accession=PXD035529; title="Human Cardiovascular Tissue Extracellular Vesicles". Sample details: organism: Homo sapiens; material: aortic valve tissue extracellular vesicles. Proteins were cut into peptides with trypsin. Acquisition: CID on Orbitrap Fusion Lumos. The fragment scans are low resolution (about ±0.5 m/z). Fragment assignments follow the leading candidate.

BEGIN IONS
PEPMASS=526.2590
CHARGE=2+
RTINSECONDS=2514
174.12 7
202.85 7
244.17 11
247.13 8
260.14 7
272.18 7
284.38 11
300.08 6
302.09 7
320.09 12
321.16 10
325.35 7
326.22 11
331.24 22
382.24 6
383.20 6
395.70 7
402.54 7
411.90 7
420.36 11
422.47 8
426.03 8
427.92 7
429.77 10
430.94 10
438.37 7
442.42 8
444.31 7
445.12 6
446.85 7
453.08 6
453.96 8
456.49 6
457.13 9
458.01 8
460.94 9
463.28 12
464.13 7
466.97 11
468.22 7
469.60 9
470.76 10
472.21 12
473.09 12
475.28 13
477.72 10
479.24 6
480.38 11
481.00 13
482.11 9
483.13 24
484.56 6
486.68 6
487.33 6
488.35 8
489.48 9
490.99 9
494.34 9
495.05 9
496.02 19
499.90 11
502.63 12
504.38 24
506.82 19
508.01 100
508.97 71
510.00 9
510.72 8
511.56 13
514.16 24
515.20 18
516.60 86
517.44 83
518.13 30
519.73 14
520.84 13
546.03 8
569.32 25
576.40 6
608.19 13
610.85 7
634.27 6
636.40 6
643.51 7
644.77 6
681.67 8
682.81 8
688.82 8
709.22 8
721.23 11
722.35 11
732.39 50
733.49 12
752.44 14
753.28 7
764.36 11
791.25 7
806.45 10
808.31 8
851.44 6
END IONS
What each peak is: [(244.17, "y2"), (472.21, "y4"), (569.32, "y5"), (732.39, "y6"), (320.09, "b2"), (483.13, "b3"), (709.22, "b5"), (808.31, "b6"), (326.22, "y3-17"), (302.09, "b2-18"), (733.49, "y6 13C")]
Candidates:
1) TW[+31.9898]YPEVPK - good, 90%
PTMs: dioxidation on W2; Precursor error: +1.2 ppm; Bond coverage: 5 of 7; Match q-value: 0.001; Source protein: C4b-binding protein alpha chain (C4BPA, P04003); Location: 530-537; Observed mass: 1050.503 Da